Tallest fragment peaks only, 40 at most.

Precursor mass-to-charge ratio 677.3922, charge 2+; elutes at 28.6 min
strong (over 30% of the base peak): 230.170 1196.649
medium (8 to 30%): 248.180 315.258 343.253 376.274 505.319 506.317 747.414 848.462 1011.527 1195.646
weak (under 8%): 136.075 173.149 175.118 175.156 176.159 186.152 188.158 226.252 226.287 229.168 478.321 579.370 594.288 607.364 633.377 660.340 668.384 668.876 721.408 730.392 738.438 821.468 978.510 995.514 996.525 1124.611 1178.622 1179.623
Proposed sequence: [+229.1629]-IYTNQEK[+229.1629]
Confidence in the match: 0.99
Other contenders: n/a
Chemical formula: C55[13C]8H102N12[15N]2O18
Share of listed intensity explained: 69%
Protein's organism: Homo sapiens
Annotation: 376.274: y1, 505.319: y2, 633.377: y3, 747.414: y4, 848.462: y5, 1011.527: y6, 343.253: b1, 506.317: b2, 607.364: b3, 721.408: b4, 978.510: b6, 730.392: y4-NH3, 315.258: a1, 478.321: a2, 579.370: a3, 668.384: parent-H2O++, 668.876: parent-NH3++, 136.075: Y immonium, 230.170: whole tag

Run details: The biological material was derived from Homo sapiens. Experimental condition: strain: SaOS-2; material: osteosarcoma cells; tmt mix: MST4 overexpression and empty vector control, three replicates each. Enzymatic digestion was performed using trypsin. The spectra come from Orbitrap Fusion, and fragmentation was by HCD.